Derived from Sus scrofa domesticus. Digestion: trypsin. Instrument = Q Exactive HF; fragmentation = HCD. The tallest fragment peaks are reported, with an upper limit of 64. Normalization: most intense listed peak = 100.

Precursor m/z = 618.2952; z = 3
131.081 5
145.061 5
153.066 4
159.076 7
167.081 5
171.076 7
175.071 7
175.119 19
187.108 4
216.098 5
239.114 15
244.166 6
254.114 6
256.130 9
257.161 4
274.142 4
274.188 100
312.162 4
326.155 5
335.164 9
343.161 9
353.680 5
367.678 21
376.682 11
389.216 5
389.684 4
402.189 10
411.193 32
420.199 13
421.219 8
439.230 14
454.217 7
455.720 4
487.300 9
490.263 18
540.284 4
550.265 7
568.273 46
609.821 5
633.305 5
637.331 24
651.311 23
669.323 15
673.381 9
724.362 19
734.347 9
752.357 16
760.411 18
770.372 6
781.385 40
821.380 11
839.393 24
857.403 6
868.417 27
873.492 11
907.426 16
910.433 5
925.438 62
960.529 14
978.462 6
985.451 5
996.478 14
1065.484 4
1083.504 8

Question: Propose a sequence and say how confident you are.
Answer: HTSLQ(+0.98)TTSAGSGSFTDVR
Est. probability: 0.99
Runners-up: none in contention

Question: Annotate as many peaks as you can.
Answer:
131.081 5 SA-CO internal
145.061 5 GS internal
153.066 4 ?
159.076 7 SA internal
167.081 5 ?
171.076 7 ?
175.071 7 ?
175.119 19 y1
187.108 4 ?
216.098 5 SAG internal
239.114 15 b2
244.166 6 ?
254.114 6 ?
256.130 9 ?
257.161 4 y2-NH3
274.142 4 ?
274.188 100 y2
312.162 4 ?
326.155 5 ?
335.164 9 b6++
343.161 9 ?
353.680 5 y6-H2O++
367.678 21 ?
376.682 11 b7-H2O++
389.216 5 y3
389.684 4 ?
402.189 10 ?
411.193 32 ?
420.199 13 b8-H2O++
421.219 8 b4-H2O
439.230 14 b4
454.217 7 y9-H2O++
455.720 4 b9-H2O++
487.300 9 ?
490.263 18 y4
540.284 4 ?
550.265 7 b5-H2O
568.273 46 b5
609.821 5 ?
633.305 5 ?
637.331 24 y5
651.311 23 b6-H2O
669.323 15 b6
673.381 9 ?
724.362 19 y6
734.347 9 ?
752.357 16 b7-H2O
760.411 18 ?
770.372 6 b7
781.385 40 y7
821.380 11 ?
839.393 24 b8-H2O
857.403 6 b8
868.417 27 y8
873.492 11 ?
907.426 16 y9-H2O
910.433 5 b9-H2O
925.438 62 y9
960.529 14 ?
978.462 6 y10-H2O
985.451 5 b10
996.478 14 y10
1065.484 4 ?
1083.504 8 y11